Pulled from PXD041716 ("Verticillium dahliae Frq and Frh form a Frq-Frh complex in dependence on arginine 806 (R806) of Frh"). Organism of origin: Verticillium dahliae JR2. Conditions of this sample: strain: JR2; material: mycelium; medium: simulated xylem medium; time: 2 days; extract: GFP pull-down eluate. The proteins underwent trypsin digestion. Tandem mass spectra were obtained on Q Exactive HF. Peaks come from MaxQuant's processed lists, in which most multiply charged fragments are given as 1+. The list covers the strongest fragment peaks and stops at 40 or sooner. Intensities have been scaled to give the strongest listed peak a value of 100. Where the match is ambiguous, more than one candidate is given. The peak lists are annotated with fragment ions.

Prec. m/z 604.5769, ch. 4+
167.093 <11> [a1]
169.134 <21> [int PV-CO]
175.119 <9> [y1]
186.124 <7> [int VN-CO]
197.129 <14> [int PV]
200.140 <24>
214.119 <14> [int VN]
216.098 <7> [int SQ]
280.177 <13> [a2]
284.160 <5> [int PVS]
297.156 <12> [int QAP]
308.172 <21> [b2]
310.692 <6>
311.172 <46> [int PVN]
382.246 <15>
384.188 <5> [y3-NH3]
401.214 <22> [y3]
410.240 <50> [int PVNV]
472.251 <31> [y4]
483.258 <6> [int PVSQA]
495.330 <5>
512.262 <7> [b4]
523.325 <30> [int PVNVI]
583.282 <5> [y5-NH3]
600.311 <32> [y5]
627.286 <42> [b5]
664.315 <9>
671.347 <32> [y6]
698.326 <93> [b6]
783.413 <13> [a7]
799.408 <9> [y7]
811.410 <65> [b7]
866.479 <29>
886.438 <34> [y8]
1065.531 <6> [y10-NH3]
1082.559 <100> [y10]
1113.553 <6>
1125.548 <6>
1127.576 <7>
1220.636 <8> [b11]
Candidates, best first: {"(+57.02)-HLGFDAIPVNVIPVSQAQAPER": "60%", "H(+57.02)LGFDAIPVNVIPVSQAQAPER": "10%"}
Localization is not certain.
Measured neutral mass: 2414.278 Da